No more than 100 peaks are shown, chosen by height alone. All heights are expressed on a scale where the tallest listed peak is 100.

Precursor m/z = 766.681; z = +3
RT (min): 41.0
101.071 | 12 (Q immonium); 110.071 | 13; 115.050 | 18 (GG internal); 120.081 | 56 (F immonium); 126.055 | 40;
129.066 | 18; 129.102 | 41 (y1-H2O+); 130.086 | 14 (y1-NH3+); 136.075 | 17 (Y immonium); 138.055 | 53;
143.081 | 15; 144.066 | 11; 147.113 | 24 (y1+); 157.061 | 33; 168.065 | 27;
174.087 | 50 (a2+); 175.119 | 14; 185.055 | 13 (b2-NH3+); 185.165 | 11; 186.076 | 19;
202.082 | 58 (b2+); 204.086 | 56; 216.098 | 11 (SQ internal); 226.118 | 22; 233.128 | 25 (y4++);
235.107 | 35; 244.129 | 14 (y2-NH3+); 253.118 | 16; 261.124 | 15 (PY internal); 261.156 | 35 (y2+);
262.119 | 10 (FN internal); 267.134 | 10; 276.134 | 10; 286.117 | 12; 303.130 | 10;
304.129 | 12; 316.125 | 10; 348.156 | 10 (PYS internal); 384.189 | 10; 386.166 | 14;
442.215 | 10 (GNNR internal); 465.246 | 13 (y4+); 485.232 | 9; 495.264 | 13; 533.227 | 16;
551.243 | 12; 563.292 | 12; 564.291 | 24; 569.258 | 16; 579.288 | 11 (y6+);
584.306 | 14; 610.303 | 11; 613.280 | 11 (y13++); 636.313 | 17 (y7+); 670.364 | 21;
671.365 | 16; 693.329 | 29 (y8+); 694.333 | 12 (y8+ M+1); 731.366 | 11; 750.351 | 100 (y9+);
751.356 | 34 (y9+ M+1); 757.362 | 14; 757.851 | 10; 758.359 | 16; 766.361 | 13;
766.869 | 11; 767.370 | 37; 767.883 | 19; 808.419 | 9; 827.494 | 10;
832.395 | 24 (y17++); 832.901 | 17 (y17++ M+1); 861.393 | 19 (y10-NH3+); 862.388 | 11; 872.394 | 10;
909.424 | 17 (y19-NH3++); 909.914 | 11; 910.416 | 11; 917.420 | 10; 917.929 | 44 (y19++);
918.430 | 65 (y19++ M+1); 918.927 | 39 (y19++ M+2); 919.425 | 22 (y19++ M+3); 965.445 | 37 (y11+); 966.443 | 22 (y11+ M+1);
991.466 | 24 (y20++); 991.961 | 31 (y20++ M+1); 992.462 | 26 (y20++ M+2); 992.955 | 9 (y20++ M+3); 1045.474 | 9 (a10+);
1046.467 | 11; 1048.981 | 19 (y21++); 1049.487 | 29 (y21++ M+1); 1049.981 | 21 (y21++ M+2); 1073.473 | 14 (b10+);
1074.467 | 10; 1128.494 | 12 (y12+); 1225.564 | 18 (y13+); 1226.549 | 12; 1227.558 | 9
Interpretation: NSN(deam)FGNNRPAPYSQGGGGGGFNK [leaning] / NSNFGN(deam)NRPAPYSQGGGGGGFNK [doubtful]
Positional isomers that this scan does not fully resolve.
Protein: Heterogeneous nuclear ribonucleoprotein 87F (Hrb87F, P48810)
Position in protein: 331-353
Taxon: Drosophila melanogaster

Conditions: Organism(s): Drosophila melanogaster. Proteolysis: trypsin. These are HCD spectra acquired on Q Exactive.